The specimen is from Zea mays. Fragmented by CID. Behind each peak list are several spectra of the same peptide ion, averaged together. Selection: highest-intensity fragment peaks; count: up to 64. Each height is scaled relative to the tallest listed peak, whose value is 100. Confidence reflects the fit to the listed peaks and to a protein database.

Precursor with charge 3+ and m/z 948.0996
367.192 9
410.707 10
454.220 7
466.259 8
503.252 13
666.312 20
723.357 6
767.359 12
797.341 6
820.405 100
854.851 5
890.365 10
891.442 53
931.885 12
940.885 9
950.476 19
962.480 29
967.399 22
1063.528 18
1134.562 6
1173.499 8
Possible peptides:
1) GFIGQYTYNEEQYDATAAPEGAVYGK (90%)
Modifications: none
Molecular formula: C128H180N30O44
Calculated monoisotopic mass: 2841.2770 Da
Matched intensity: 78%
Bonds covered: 12 of 25
Residues the ladder does not order: G1-Q5, Y8-E10, E11-D14, E20-A22, Y24-K26
Matched peaks: 367.192 (y3); 410.707 (y8(2+)); 454.220 (int PEGAV); 466.259 (y4); 503.252 (b5); 666.312 (b6); 723.357 (y7); 767.359 (b7); 820.405 (y8); 891.442 (y9); 962.480 (y10); 1063.528 (y11); 1134.562 (y12); 1173.499 (b10)